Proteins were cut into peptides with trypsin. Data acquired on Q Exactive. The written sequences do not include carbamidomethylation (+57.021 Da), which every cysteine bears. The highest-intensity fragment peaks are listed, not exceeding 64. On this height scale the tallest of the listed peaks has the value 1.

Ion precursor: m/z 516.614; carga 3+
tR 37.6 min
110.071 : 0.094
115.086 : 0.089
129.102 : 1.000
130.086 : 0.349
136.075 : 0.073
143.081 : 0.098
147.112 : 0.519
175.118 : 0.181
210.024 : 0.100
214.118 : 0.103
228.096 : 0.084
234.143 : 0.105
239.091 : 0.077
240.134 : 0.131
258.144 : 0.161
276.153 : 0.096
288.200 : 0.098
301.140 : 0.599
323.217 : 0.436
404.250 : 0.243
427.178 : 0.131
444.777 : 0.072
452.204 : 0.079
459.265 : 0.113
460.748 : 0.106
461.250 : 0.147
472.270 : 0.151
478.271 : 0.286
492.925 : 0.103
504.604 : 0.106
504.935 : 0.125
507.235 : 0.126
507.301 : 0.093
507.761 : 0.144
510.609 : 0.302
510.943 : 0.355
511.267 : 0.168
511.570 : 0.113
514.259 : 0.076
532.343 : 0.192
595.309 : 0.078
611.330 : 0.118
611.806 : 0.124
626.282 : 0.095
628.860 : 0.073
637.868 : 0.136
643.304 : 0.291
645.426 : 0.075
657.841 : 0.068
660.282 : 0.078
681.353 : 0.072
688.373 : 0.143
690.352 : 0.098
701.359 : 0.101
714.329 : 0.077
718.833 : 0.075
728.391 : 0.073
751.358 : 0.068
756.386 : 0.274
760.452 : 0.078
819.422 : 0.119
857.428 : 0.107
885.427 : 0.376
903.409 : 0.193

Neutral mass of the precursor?
1546.820 Da; that is (m/z − 1.00728) times 3.

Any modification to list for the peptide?
The answer is no.

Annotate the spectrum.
[(147.112, "y1 +K"), (234.143, "y2 +S"), (404.250, "y4 +GL"), (532.343, "y5 +K"), (645.426, "y6 +I"), (323.217, "y6(2+)"), (760.452, "y7 +D"), (444.777, "y8(2+) +K"), (637.868, "y11(2+) +EKE"), (459.265, "y12(3+) +T"), (478.271, "y13(3+) +G"), (660.282, "b6"), (903.409, "b8 +KD"), (452.204, "b8(2+)"), (657.841, "b12(2+)"), (701.359, "b13(2+) +S"), (129.102, "y1-18"), (130.086, "y1-17"), (628.860, "y11-18(2+)"), (510.609, "prec-18(3+)"), (510.943, "prec-17(3+)"), (240.134, "internal GLS-18"), (258.144, "internal GLS")]

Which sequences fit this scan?
- DGTEKEKDIKGLSK - 0.99
Likely co-fragmented peptide: RVEEELEK, charge 2, m/z 516.27; its peaks: y2 276.153, b4 514.259, b5 643.304, b6 756.386, b7 885.427